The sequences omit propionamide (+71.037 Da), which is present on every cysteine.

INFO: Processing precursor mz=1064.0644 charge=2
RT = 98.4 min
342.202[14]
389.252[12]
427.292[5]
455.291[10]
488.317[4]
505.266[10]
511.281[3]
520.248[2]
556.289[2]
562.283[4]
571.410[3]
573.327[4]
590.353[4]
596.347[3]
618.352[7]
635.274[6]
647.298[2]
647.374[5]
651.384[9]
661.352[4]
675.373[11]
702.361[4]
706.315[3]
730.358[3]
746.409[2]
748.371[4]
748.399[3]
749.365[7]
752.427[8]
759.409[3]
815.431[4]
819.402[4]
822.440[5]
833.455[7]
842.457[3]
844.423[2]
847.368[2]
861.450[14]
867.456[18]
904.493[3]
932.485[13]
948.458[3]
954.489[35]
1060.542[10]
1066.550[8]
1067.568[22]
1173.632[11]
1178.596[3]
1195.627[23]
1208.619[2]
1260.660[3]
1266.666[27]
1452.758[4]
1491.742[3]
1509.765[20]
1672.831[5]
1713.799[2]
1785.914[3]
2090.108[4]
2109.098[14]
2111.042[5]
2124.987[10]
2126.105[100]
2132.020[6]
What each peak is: 389.252 (y3), 488.317 (y4), 651.384 (y5), 752.427 (y6), 867.456 (y7), 954.489 (y8), 1067.568 (y9), 1195.627 (y10), 1266.666 (y11), 1452.758 (y12), 1509.765 (y13), 1672.831 (y14), 1785.914 (y15), 342.202 (b3), 455.291 (b4), 618.352 (b5), 675.373 (b6), 861.450 (b7), 932.485 (b8), 1060.542 (b9), 1173.632 (b10), 1260.660 (b11), 1178.596 (y10-NH3), 1491.742 (y13-H2O), 427.292 (a4), 590.353 (a5), 647.374 (a6), 833.455 (a7), 904.493 (a8), 505.266 (int(LDLY))
Interpretation: LLDLYGWAQLSDTYVTLR
Match probability: 0.99
Explained intensity: 58%; Bonds covered: 13 of 17; Residues whose order the peaks leave open: L1-D3, T16-R18

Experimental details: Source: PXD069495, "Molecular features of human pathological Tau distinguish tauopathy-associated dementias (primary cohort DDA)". Sampled organism(s): Homo sapiens. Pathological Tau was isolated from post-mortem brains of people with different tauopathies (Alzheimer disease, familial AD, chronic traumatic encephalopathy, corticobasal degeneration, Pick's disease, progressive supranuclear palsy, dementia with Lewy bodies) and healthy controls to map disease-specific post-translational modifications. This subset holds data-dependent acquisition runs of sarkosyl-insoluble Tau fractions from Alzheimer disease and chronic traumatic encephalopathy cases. Conditions of this sample: material: cerebral cortex; clinical group: chronic traumatic encephalopathy; extract: sarkosyl-insoluble fraction. Protein cleavage by trypsin. MS instrument: timsTOF Pro.